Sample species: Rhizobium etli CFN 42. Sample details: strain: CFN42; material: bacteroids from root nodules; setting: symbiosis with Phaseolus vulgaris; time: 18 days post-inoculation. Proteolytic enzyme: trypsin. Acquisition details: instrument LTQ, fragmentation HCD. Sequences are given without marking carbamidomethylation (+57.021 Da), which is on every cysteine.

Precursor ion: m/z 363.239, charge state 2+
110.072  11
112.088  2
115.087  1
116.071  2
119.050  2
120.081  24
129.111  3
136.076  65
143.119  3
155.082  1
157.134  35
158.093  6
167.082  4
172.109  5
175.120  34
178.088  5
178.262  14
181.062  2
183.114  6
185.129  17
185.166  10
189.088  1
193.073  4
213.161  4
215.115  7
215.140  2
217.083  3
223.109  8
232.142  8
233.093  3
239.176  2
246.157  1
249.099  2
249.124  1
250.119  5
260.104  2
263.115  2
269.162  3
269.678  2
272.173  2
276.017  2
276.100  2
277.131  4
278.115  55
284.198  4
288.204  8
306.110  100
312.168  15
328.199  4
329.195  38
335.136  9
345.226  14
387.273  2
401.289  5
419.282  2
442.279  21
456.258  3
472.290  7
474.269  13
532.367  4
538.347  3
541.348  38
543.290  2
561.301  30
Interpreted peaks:
y1+ +R: 175.120
y2+ +G: 232.142
y3+ +P: 329.195
y4+ +I: 442.279
y5+ +V: 541.348
b2+ +AL: 185.129
b3+ +V: 284.198
y1-NH3+: 158.093
y2-NH3+: 215.115
y3-NH3+: 312.168
a2+: 157.134
imm R-NH3: 112.088
Match: ALVIPGR
Reliability: firm, 99%
Next best: none in contention
Mods: none
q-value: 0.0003
Protein match: Probable L-iditol 2-dehydrogenase protein (RHE_CH02965, Q2K604)
Protein positions: 335-341
Protein's organism: Rhizobium etli
Order not fixed by the main ion series: A1-L2